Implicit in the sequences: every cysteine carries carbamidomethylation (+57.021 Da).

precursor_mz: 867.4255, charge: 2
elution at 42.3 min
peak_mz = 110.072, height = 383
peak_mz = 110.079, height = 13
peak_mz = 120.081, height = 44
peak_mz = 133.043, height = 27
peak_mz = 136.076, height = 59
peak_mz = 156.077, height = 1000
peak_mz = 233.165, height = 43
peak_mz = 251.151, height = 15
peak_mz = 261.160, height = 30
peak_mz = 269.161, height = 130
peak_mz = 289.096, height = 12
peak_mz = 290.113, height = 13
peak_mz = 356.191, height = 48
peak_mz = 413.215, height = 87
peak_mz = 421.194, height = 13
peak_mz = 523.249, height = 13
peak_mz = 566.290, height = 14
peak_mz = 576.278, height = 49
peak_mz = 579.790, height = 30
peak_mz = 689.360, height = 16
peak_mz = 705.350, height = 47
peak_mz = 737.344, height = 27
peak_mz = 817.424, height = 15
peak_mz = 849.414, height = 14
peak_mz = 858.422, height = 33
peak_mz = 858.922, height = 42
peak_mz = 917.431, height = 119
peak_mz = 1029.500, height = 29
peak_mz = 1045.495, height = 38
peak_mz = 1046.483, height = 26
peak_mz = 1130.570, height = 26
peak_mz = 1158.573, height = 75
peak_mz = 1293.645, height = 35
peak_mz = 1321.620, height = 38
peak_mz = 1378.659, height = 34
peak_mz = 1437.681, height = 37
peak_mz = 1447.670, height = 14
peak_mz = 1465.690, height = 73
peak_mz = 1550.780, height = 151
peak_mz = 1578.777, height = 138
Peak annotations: 156.077 is y1 +H; 269.161 is y2 +L; 356.191 is y3 +S; 413.215 is y4 +G; 576.278 is y5 +Y; 689.360 is y6 +L; 817.424 is y8 +GA; 1029.500 is y10 +PD; 737.344 is y13²⁺ +CQR; 261.160 is b2 +FL; 421.194 is b3 +C; 705.350 is b5 +QR; 917.431 is b7 +PD; 1045.495 is b9 +GA; 523.249 is b9²⁺; 1158.573 is b10 +L; 579.790 is b10²⁺; 1378.659 is b12 +YG; 1465.690 is b13 +S; 1578.777 is b14 +L; 251.151 is y2-H2O; 1447.670 is b13-H2O; 233.165 is a2; 1550.780 is a14; 858.422 is precursor-H2O²⁺; 289.096 is internal CQ; 110.072 is imm H; 120.081 is imm F; 133.043 is imm C(cam); 136.076 is imm Y; 858.922 is precursor-H2O²⁺ 13C
Putative IDs:
1) FLCQRPDGALYGSLH (confident)
Formula: C77H116N22O22S
Theoretical neutral mass: 1732.8355 Da
Error: +0.5 ppm
Explained intensity: 93%
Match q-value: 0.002

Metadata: enzyme=trypsin. These spectra were measured on Q Exactive HF.